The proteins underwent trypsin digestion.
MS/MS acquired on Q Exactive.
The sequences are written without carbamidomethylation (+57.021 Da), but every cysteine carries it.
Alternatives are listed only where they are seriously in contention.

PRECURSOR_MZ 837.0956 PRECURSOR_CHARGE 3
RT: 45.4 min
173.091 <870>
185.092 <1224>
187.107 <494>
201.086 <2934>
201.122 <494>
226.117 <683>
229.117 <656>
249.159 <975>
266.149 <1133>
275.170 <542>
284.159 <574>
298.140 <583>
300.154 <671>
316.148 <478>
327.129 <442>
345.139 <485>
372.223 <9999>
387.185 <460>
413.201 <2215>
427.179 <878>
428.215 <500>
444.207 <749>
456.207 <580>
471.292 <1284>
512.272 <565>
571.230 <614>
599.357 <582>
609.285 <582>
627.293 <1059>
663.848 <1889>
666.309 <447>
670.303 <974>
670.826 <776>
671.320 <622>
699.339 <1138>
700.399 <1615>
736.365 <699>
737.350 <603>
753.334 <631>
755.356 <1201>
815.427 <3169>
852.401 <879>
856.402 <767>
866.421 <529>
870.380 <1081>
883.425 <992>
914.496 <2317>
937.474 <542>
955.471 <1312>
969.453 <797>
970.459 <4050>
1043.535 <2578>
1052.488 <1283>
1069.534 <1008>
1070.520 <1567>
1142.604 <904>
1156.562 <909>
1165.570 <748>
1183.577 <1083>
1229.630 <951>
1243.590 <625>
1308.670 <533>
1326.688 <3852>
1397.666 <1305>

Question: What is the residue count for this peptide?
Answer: Residue count: 25.

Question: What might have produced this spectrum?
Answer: {"AEVSGPDVDVTLPSVEVDTQVPGAK": 0.99}

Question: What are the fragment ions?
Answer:
| m/z | ion |
|---|---|
| 275.170 | y3 |
| 372.223 | y4 |
| 471.292 | y5 |
| 599.357 | y6 |
| 700.399 | y7 |
| 815.427 | y8 |
| 914.496 | y9 |
| 1043.535 | y10 |
| 1142.604 | y11 |
| 1229.630 | y12 |
| 1326.688 | y13 |
| 663.848 | y13 2+ |
| 201.086 | b2 |
| 300.154 | b3 |
| 387.185 | b4 |
| 444.207 | b5 |
| 755.356 | b8 |
| 870.380 | b9 |
| 969.453 | b10 |
| 1183.577 | b12 |
| 201.122 | y2-NH3 |
| 1308.670 | y13-H2O |
| 737.350 | b8-H2O |
| 1052.488 | b11-H2O |
| 1165.570 | b12-H2O |
| 173.091 | a2 |
| 185.092 | int(PS) |
| 187.107 | int(VS) |
| 226.117 | int(PGA) |
| 229.117 | int(EV) |
| 266.149 | int(PSV-H2O) |
| 284.159 | int(PSV) |
| 298.140 | int(EVS-H2O) |
| 316.148 | int(EVS) |
| 327.129 | int(DTQ-H2O) |
| 345.139 | int(DTQ) |
| 413.201 | int(PSVE) |
| 427.179 | int(PDVD) |
| 512.272 | int(PSVEV) |
| 627.293 | int(PDVDVT) |
Further peaks fit a co-eluting peptide: LYGPSSVSFAEDFVR [z=2] - y6 736.365, y7 883.425, y8 970.459, y9 1069.534, y10 1156.562, y11 1243.590, y13 1397.666